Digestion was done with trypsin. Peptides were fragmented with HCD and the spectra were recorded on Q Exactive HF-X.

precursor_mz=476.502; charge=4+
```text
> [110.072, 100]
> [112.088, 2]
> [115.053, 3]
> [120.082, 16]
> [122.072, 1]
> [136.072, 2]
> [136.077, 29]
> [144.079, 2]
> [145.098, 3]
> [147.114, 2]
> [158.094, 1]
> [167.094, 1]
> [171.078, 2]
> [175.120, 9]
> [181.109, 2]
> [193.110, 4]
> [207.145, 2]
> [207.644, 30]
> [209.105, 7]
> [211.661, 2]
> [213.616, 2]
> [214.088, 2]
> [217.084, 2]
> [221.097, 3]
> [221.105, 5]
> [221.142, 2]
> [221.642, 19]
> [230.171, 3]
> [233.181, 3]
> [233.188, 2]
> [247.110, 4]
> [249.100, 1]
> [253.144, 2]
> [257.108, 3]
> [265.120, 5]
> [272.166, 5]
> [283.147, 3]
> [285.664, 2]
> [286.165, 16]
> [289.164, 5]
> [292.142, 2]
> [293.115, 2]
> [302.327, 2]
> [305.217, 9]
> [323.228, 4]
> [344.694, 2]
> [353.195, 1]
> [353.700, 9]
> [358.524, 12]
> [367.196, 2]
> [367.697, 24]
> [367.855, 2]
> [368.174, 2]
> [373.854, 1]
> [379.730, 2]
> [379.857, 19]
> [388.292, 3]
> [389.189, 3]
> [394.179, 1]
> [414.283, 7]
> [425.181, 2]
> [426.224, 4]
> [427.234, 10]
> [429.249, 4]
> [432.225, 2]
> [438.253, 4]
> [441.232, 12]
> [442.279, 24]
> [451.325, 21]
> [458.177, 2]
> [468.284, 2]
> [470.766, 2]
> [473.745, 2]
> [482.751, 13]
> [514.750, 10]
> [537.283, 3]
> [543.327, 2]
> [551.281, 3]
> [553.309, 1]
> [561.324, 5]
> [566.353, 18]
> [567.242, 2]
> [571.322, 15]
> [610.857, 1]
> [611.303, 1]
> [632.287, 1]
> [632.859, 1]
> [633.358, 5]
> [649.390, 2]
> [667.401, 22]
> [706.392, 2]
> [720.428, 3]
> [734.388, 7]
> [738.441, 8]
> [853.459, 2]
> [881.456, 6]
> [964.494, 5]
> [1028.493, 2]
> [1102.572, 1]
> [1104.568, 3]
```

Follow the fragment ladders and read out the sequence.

The neutral mass is 1901.979 Da for the 4+ precursor at m/z 476.502.

y series read C-terminus first; origin at water plus a proton (19.018):
y1 451.325: +432.307 = K(+304.21)
y2 566.353: +115.028 = D
y3 667.401: +101.048 = T
y4 738.441: +71.040 = A
Between the last y ion and the whole peptide (MH+): 1164.55 = a gap of unknown composition

In the b series, reading runs from the N-terminus and begins at a proton (1.007):
b1 442.279: +441.272 = H with the terminal +304.21
b2 571.322: +129.043 = E
b3 734.388: +163.066 = Y
b4 881.456: +147.068 = F
b5 1028.493: +147.037 = M(+15.99)

b 1028.493 plus y 738.441 differs from the neutral mass plus two protons by 137.06 = H

The peptide that matches is (+304.21)-HEYFM(+15.99)HATDK(+304.21), with a calculated mass of 1901.959 Da.

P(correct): 0.99
Assigned peaks: 110.072 (imm. H), 120.082 (imm. F), 136.077 (imm. Y), 181.109 (internal HA-CO), 209.105 (internal HA), 217.084 (internal TD), 221.642 (b1++), 265.120 (internal EY-CO), 286.165 (b2++), 293.115 (internal EY), 305.217 (whole tag), 367.697 (b3++), 389.189 (b6+++), 414.283 (a1), 425.181 (internal HATD), 429.249 (y5-H2O++), 432.225 (b4-H2O++), 438.253 (y5++), 441.232 (b4++), 442.279 (b1), 451.325 (y1), 458.177 (internal YFM(+15.99)), 514.750 (b5++), 543.327 (a2), 553.309 (b2-H2O), 566.353 (y2), 571.322 (b2), 649.390 (y3-H2O), 667.401 (y3), 706.392 (a3), 720.428 (y4-H2O), 734.388 (b3), 738.441 (y4), 853.459 (a4), 881.456 (b4), 964.494 (b5-CH4SO), 1028.493 (b5)